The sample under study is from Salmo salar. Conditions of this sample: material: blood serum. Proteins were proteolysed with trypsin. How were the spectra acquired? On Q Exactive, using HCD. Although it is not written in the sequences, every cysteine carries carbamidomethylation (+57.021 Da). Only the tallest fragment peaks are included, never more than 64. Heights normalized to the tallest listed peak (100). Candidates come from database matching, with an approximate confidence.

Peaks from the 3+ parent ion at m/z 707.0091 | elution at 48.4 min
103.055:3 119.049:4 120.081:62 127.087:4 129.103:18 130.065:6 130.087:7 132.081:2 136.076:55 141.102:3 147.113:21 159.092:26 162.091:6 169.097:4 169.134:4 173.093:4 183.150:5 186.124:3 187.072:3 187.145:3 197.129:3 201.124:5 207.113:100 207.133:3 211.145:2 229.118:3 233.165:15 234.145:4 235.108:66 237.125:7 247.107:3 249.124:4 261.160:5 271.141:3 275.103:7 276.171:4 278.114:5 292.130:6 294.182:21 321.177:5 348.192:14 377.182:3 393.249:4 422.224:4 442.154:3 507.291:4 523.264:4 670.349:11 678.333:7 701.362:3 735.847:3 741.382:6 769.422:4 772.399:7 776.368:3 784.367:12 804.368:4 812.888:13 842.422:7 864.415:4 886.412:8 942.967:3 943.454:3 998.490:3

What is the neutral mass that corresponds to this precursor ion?
With 1.00728 as the proton mass, (m/z − 1.00728) × 3 = 2118.005 Da.

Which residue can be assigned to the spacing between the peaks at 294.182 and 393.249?
Measured gap 99.067 versus residue mass 99.068: a match to valine (V).

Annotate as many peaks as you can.
y1+ 147.113, y2+ 294.182, y3+ 393.249, y3++ 197.129, y4+ 507.291, y5+ 670.349, y6+ 769.422, y8+ 998.490, y11++ 678.333, y12++ 735.847, y13++ 784.367, y14++ 812.888, y15++ 886.412, y16++ 942.967, b2+ 235.108, b3+ 348.192, y1-H2O+ 129.103, y1-NH3+ 130.087, y2-H2O+ 276.171, y14-NH3++ 804.368, a2+ 207.113, internal-FL-CO 233.165, internal-FL 261.160, internal-YN 278.114, internal-VYN 377.182, internal-PN(+0.98)ND 442.154, imm F 120.081, imm Y 136.076

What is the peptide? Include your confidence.
SFLFGPN(+0.98)NDKNDVYNVFK
Confidence in the match: fairly high
Alternative assignments: SFLFGPNN(+0.98)DKNDVYNVFK, very low
Too few site-determining ions to place the modification firmly.

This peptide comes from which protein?
Alpha-2-macroglobulin (LOC106580937, A0ABM3DLD8), residues 681 to 698.

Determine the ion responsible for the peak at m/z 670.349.
Peak at m/z 670.349, assigned y5+: the last 5 residues (YNVFK), charge 1+.